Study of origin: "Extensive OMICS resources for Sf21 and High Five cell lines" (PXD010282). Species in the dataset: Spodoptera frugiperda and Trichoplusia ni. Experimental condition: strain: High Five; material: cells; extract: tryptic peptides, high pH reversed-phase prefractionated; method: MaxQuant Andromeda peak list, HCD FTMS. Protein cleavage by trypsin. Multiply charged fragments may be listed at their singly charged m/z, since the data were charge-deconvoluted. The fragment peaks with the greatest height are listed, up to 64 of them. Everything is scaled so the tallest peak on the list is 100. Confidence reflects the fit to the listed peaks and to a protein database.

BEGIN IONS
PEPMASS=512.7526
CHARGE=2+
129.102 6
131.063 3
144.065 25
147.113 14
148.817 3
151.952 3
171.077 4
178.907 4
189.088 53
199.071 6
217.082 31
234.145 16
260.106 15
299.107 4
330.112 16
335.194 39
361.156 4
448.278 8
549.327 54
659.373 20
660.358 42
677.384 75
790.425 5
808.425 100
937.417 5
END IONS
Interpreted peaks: 147.113 is y1 | 234.145 is y2 | 335.194 is y3 | 448.278 is y4 | 549.327 is y5 | 677.384 is y6 | 808.425 is y7 | 217.082 is b2 | 129.102 is y1-H2O | 659.373 is y6-H2O | 660.358 is y6-NH3 | 199.071 is b2-H2O | 330.112 is b3-H2O | 189.088 is a2 | 260.106 is int MQ | 361.156 is int TMQ
What it could be:
* DTMQTLTSK: 0.99
Modified residues: none
Error: -0.0 ppm
Intensity explained: 90%
Cleavages seen: 7 of 8
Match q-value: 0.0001
From protein: Uncharacterized protein LOC113508755 (LOC113508755, A0A7E5X536)
Location: 26-34
Measured neutral mass: 1023.491 Da
Residues the ladder does not order: D1-T2